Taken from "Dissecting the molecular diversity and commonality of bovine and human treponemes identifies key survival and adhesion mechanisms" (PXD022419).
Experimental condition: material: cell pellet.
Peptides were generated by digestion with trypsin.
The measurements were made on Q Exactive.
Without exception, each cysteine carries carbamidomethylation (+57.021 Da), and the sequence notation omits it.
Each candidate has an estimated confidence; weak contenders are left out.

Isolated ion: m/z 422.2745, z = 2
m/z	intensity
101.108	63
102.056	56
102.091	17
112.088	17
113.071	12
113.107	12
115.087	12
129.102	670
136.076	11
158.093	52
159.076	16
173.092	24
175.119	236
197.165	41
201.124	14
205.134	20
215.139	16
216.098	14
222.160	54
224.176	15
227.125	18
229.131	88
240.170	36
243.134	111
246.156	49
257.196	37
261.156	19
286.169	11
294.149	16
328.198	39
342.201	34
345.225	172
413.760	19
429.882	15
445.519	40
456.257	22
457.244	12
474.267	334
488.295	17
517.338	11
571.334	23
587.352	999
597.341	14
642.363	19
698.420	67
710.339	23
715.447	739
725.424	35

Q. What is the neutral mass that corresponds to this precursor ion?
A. Applying (m/z − 1.00728) × 2 yields 842.534 Da.

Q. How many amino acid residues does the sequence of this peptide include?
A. 7 residues.

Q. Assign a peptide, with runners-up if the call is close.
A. KKIEVAR (prob. 99%)

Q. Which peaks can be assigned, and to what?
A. 175.119 y1; 246.156 y2; 345.225 y3; 474.267 y4; 587.352 y5; 715.447 y6; 257.196 b2; 158.093 y1-NH3; 229.131 y2-NH3; 328.198 y3-NH3; 456.257 y4-H2O; 457.244 y4-NH3; 698.420 y6-NH3; 240.170 b2-NH3; 101.108 a1; 413.760 p-NH3^2; 215.139 int IE-CO; 243.134 int IE; 342.201 int IEV; 102.056 Imm-E; 112.088 Imm-R-NH3

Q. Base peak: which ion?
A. m/z 587.352, ion y5, the last 5 residues (IEVAR), charge 1+.

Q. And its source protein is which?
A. Flagellar filament outer layer protein (flaA, A0A0B7GZY3, Treponema phagedenis), residues 311 to 317.

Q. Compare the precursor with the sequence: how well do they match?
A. m/z calculated: 422.2742. Resulting error: +0.8 ppm.